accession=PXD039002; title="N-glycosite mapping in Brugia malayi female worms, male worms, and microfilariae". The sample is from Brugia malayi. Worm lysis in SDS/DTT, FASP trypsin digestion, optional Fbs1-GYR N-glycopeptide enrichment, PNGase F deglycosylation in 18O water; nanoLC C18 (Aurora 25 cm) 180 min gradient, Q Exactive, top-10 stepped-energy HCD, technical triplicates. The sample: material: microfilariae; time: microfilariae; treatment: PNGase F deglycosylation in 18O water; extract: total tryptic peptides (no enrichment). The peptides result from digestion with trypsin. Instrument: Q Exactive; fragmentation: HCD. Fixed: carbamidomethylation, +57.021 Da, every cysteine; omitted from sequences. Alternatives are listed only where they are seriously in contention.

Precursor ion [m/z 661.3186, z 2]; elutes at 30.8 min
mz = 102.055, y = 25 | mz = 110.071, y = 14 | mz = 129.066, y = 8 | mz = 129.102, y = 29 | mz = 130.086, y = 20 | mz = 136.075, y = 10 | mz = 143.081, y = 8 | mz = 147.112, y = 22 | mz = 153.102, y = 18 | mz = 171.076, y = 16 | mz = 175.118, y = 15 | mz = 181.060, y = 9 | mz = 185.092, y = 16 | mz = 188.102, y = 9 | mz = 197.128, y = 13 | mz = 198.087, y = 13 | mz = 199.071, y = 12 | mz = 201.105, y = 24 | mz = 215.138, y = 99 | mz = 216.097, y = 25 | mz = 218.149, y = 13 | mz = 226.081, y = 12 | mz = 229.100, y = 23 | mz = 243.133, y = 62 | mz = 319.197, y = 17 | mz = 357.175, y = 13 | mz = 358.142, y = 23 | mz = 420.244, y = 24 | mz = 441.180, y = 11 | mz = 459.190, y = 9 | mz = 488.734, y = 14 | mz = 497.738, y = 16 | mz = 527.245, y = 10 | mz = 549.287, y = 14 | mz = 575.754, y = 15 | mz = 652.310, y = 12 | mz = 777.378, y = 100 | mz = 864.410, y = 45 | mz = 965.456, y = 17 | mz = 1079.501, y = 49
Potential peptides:
1. LENTSPMETTAK (99%)
Mods: none; Theoretical neutral mass: 1320.6231 Da; Share of listed intensity explained: 79%; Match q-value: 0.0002; Neutral mass: 1320.623 Da
Fragment annotation: 777.38 = y7, 215.14 = a2, 243.13 = b2, 1079.50 = y10, 864.41 = y8, 129.10 = y1-H2O, 216.10 = int. NT, 102.06 = imm. E, 420.24 = y4, 201.11 = int. PM-CO, 229.10 = int. PM, 358.14 = int. PME, 147.11 = y1, 130.09 = y1-NH3, 965.46 = y9, 319.20 = y3, 185.09 = int. SP, 549.29 = y5, 218.15 = y2, 357.18 = b3, 198.09 = int. NT-H2O, 652.31 = p-H2O^2, 527.25 = b5-H2O, 188.10 = int. NT-CO, 459.19 = int. PMET